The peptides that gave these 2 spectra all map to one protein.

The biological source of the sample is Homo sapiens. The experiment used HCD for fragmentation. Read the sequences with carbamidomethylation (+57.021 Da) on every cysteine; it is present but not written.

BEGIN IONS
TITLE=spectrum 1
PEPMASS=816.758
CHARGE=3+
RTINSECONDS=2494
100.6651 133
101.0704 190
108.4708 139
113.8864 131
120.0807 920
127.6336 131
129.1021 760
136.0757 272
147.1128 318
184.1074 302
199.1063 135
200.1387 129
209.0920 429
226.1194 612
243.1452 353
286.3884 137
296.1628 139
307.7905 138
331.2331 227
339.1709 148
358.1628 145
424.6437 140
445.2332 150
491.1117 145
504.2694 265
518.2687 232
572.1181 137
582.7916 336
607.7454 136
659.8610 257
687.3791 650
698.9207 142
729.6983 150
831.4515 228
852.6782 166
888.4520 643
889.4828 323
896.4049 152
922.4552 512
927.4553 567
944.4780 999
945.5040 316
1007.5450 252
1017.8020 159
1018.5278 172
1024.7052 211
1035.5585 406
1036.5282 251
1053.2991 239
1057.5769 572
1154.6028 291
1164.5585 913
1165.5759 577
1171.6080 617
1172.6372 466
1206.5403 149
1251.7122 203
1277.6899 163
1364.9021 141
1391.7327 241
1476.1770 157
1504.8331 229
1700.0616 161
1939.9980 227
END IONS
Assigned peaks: 147.1128 (y1+ +K), 331.2331 (y3+ +AL), 687.3791 (y6+ +NQN), 944.4780 (y8+ +QE), 1057.5769 (y9+ +L), 1171.6080 (y10+ +N), 243.1452 (b2+ +NK), 831.4515 (b8+), 888.4520 (b9+ +G), 518.2687 (b10++ +F), 1164.5585 (b11+ +E), 582.7916 (b11++), 129.1021 (y1-H2O+), 927.4553 (y8-NH3+), 1154.6028 (y10-NH3+), 226.1194 (b2-NH3+), 199.1063 (int PT), 101.0704 (imm. Q), 120.0807 (imm. F)
Possible identities:
1. NKPTVGSFGFEINLQENQNALK: 0.99

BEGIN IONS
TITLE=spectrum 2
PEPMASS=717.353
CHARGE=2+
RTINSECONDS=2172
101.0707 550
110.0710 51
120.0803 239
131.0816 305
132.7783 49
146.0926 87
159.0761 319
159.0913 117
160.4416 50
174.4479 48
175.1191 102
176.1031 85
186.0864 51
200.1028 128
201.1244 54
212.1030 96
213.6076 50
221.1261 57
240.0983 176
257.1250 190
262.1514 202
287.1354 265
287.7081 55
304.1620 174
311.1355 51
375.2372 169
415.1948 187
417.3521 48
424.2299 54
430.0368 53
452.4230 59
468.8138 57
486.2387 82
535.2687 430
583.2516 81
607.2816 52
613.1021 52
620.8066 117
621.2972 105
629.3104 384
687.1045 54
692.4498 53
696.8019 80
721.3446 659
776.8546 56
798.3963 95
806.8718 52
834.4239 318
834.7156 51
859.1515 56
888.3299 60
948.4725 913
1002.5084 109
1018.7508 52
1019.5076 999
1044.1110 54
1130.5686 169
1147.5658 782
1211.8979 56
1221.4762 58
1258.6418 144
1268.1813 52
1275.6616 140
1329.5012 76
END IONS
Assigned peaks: 175.1191 (y1+ +R), 262.1514 (y2+ +S), 375.2372 (y3+ +L), 535.2687 (y4+ +C), 721.3446 (y5+ +W), 834.4239 (y6+ +L), 948.4725 (y7+ +N), 1019.5076 (y8+ +A), 1147.5658 (y9+ +Q), 159.0761 (b2+ +SA), 287.1354 (b3+ +Q), 415.1948 (b4+ +Q), 486.2387 (b5+ +A), 629.3104 (y10-H2O++), 583.2516 (b6-NH3+), 131.0816 (a2+), 186.0864 (int AN), 200.1028 (int AQ), 201.1244 (int LS), 257.1250 (int QQ), 101.0707 (imm. Q), 159.0913 (imm. W)
Possible identities:
1. SAQQANLWCLSR: 0.99

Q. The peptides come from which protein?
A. Thyroglobulin (TG, P01266).